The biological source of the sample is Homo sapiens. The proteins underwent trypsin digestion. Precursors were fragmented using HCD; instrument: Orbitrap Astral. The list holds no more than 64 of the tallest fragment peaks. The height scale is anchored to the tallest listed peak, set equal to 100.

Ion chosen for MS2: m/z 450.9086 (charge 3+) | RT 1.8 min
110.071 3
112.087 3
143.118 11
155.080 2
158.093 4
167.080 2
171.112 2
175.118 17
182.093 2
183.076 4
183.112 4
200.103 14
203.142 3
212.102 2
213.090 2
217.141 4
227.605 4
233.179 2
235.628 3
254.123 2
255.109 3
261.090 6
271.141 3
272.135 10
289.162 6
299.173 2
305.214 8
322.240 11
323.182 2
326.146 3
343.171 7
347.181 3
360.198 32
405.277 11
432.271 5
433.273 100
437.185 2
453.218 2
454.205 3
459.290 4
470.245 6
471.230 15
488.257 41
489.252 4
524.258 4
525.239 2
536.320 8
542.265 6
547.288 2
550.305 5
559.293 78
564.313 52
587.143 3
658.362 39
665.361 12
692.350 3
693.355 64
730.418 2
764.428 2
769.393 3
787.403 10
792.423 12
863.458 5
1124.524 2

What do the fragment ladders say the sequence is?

Neutral mass 1349.704 Da (precursor m/z 450.9086, 3+).

The y ions, taken from the C-terminus, build up from water plus a proton (19.018):
y1 175.118: +156.100 = R
y2 289.162: +114.044 = N
y3 360.198: +71.036 = A
y4 488.257: +128.059 = Q
y5 559.293: +71.036 = A
y6 658.362: +99.069 = V
y7 787.403: +129.041 = E
MH+ - last y ion: 563.31 = a gap that may be C(+57.02) + V, or M + Q, after taking off the terminal +304.21 (this step gives no order)

In the b series, reading runs from the N-terminus and begins at a proton (1.007):
b1 433.273: +432.266 = Q with the terminal +304.21
b2 564.313: +131.040 = M
b3 693.355: +129.042 = E
b4 792.423: +99.068 = V
b5 863.458: +71.035 = A

It matches [TMTpro]-QMEVAQANR, which is 1349.705 Da by calculation.

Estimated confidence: 0.99
Fragment matches:
| m/z | ion |
|---|---|
| 112.087 | Imm-R-NH3 |
| 143.118 | int(VA-CO) |
| 158.093 | y1-NH3 |
| 171.112 | int(VA) |
| 175.118 | y1 |
| 200.103 | int(AQ) |
| 261.090 | int(ME) |
| 271.141 | int(AQA) |
| 272.135 | y2-NH3 |
| 289.162 | y2 |
| 299.173 | int(VAQ) |
| 305.214 | cleaved tag |
| 343.171 | y3-NH3 |
| 360.198 | y3 |
| 405.277 | a1 |
| 433.273 | b1 |
| 470.245 | y4-H2O |
| 471.230 | y4-NH3 |
| 488.257 | y4 |
| 536.320 | a2 |
| 542.265 | y5-NH3 |
| 547.288 | b2-NH3 |
| 559.293 | y5 |
| 564.313 | b2 |
| 658.362 | y6 |
| 665.361 | a3 |
| 693.355 | b3 |
| 764.428 | a4 |
| 769.393 | y7-H2O |
| 787.403 | y7 |
| 792.423 | b4 |
| 863.458 | b5 |